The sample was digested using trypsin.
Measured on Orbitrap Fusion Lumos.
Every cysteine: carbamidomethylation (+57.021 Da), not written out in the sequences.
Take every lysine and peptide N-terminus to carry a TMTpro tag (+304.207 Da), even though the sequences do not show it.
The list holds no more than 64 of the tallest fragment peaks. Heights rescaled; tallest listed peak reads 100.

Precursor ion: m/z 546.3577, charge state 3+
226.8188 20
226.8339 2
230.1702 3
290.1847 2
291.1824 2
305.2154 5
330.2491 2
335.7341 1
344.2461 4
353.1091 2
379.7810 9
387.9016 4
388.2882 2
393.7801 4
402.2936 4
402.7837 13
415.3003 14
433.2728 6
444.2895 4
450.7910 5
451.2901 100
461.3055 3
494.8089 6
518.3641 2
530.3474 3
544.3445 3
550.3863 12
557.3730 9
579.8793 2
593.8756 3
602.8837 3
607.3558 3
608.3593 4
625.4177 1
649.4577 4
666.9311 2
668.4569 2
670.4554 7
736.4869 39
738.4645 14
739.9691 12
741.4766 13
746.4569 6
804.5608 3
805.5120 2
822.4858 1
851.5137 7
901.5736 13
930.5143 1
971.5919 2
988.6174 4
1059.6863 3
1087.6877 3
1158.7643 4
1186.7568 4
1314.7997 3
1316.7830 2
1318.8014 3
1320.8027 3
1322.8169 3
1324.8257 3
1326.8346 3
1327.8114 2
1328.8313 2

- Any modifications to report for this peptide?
  Yes. The peptide carries the following: deamidation on N5.

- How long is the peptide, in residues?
  It has 9 residues.

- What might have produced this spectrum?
  * RILVN(deam)SVVK, high, 99%

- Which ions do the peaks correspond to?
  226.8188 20 ?
226.8339 2 ?
230.1702 3 ?
290.1847 2 ?
291.1824 2 ?
305.2154 5 intact tag
330.2491 2 ?
335.7341 1 b3-NH3++
344.2461 4 b3++
353.1091 2 ?
379.7810 9 ?
387.9016 4 ?
388.2882 2 ?
393.7801 4 b4++
402.2936 4 ?
402.7837 13 ?
415.3003 14 ?
433.2728 6 ?
444.2895 4 ?
450.7910 5 ?
451.2901 100 b5++
461.3055 3 ?
494.8089 6 b6++
518.3641 2 ?
530.3474 3 ?
544.3445 3 b7++
550.3863 12 y2
557.3730 9 b2-NH3
579.8793 2 y8-H2O++
593.8756 3 b8++
602.8837 3 ?
607.3558 3 ?
608.3593 4 ?
625.4177 1 ?
649.4577 4 y3
666.9311 2 ?
668.4569 2 ?
670.4554 7 b3-NH3
736.4869 39 y4
738.4645 14 ?
739.9691 12 ?
741.4766 13 ?
746.4569 6 ?
804.5608 3 ?
805.5120 2 ?
822.4858 1 ?
851.5137 7 y5
901.5736 13 b5
930.5143 1 ?
971.5919 2 b6-NH3
988.6174 4 b6
1059.6863 3 a7
1087.6877 3 b7
1158.7643 4 y8-H2O
1186.7568 4 b8
1314.7997 3 ?
1316.7830 2 ?
1318.8014 3 ?
1320.8027 3 ?
1322.8169 3 ?
1324.8257 3 ?
1326.8346 3 ?
1327.8114 2 ?
1328.8313 2 ?

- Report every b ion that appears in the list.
  b3, b4, b5, b6, b7 and b8.

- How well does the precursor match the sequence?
  From the calculated m/z, 546.3584, an error of -1.2 ppm follows.

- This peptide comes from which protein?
  Long-chain-fatty-acid--CoA ligase (fadD, Q6MM42), residues 161 to 169.